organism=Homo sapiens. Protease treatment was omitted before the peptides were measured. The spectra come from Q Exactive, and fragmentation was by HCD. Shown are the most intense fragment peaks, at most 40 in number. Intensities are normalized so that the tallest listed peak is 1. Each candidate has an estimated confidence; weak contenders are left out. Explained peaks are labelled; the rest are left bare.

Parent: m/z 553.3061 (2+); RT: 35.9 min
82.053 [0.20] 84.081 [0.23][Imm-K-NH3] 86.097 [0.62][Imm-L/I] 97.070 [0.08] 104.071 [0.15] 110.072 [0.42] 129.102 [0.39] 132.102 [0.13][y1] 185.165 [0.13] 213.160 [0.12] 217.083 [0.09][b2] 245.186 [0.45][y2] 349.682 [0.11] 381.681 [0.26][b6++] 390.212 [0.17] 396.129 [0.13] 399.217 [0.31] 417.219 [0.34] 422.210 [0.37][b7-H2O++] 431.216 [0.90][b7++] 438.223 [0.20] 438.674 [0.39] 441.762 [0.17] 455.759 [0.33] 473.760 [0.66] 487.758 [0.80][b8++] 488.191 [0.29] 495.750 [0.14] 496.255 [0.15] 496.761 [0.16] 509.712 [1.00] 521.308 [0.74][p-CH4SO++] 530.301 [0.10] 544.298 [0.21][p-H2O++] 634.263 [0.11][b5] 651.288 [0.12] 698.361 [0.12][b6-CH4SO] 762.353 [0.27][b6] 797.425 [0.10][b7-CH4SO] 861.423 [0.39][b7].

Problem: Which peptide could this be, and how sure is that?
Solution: SERNM(ox)KVLL (confidence 0.99)

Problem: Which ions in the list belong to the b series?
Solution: b2, b5, b6, b7 and b8.

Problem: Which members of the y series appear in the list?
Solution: y1 and y2.

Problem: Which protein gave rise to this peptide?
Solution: Peptidyl-prolyl cis-trans isomerase B (PPIB, P23284), residues 5 to 13.